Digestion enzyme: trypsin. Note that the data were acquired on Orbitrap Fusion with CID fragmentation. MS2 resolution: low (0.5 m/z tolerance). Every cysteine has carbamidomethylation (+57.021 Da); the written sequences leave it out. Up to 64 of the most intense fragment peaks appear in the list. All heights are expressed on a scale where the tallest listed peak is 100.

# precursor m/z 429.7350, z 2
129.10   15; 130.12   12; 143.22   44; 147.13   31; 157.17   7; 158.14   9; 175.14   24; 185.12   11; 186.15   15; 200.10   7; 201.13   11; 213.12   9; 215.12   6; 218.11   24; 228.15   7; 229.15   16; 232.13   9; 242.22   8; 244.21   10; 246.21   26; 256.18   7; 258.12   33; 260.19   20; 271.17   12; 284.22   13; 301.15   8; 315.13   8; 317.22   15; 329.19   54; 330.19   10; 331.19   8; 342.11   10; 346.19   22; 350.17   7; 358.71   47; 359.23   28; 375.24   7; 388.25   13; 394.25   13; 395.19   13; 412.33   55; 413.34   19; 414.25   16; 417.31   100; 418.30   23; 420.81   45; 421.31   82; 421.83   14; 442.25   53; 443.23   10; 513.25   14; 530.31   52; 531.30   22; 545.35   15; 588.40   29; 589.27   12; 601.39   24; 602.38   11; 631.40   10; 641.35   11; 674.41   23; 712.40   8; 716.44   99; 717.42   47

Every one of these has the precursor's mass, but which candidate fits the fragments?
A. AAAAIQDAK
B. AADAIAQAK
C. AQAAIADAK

B, AADAIAQAK. The counts of b and y ions that match are 8 for A, 17 for B and 10 for C.

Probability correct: 99%
Matched peaks:
417.31 y4
716.44 y7
329.19 b4
442.25 b5
530.31 y5
358.71 y7++
717.42 y7 13C
420.81 p-H2O++
143.22 b2
258.12 b3
147.13 y1
218.11 y2
601.39 y6
418.30 y4 13C
531.30 y5 13C
346.19 y3
129.10 y1-H2O
513.25 b6
394.25 y8++
201.13 y2-NH3
602.38 y6 13C
641.35 b7
443.23 b5 13C
712.40 b8
301.15 a4 or y6++
200.10 y2-H2O